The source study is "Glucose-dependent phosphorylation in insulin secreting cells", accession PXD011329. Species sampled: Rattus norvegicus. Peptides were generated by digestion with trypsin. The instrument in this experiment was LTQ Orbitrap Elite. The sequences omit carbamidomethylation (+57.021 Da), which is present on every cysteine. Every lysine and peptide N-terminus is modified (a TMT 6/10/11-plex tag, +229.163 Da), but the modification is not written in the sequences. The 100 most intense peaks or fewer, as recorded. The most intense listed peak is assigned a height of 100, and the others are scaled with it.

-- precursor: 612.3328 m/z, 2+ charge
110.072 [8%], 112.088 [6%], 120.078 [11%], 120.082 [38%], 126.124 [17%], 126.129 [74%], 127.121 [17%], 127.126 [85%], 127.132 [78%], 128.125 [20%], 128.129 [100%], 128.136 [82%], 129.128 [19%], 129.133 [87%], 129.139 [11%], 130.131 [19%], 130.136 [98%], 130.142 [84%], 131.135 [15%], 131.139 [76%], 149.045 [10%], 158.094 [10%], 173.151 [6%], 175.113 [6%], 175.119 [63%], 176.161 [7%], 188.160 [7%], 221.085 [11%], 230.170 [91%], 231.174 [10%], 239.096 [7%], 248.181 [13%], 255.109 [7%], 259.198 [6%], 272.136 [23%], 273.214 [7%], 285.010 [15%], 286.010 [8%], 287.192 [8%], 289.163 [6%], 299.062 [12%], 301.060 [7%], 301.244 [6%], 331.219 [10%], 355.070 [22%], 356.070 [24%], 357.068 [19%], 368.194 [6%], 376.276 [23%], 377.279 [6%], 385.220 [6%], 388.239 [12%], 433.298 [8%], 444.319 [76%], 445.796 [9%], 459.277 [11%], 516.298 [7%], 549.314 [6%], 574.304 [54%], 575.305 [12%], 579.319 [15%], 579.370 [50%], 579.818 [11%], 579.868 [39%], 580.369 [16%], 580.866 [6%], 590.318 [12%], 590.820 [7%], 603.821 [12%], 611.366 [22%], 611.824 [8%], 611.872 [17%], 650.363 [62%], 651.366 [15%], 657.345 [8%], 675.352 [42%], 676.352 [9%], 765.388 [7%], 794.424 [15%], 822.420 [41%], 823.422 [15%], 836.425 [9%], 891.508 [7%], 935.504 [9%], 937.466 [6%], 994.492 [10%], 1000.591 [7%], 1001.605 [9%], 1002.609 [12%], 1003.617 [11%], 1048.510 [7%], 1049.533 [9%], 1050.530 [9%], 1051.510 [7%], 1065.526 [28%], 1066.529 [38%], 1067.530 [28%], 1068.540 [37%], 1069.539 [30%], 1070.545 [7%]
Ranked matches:
#1 GTADTFLNR	near certain, 99%
Mods: only the fixed ones; Formula: C50[13C]4H87N14[15N]O17; Mass error: +0.1 ppm; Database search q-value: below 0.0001; Measured neutral mass: 1222.651 Da
Matched peaks: 112.088 immonium R-NH3, 120.082 immonium F, 126.124 reporter ion, 126.129 reporter ion, 127.121 reporter ion, 127.126 reporter ion, 127.132 reporter ion, 128.125 reporter ion, 128.129 reporter ion, 128.136 reporter ion, 129.128 reporter ion, 129.133 reporter ion, 129.139 reporter ion, 130.131 reporter ion, 130.136 reporter ion, 130.142 reporter ion, 131.135 reporter ion, 131.139 reporter ion, 158.094 y_1-NH3, 175.119 y_1, 230.170 tag ion, 231.174 tag ion 13C, 259.198 a_1, 272.136 y_2-NH3, 287.192 b_1, 289.163 y_2, 385.220 y_3-NH3, 388.239 b_2, 459.277 b_3, 549.314 y_4, 574.304 b_4, 575.305 b_4 13C, 603.821 precursor-NH3++, 650.363 y_5, 651.366 y_5 13C, 657.345 b_5-H2O, 675.352 b_5, 676.352 b_5 13C, 765.388 y_6, 794.424 a_6, 822.420 b_6, 823.422 b_6 13C, 836.425 y_7, 935.504 b_7, 937.466 y_8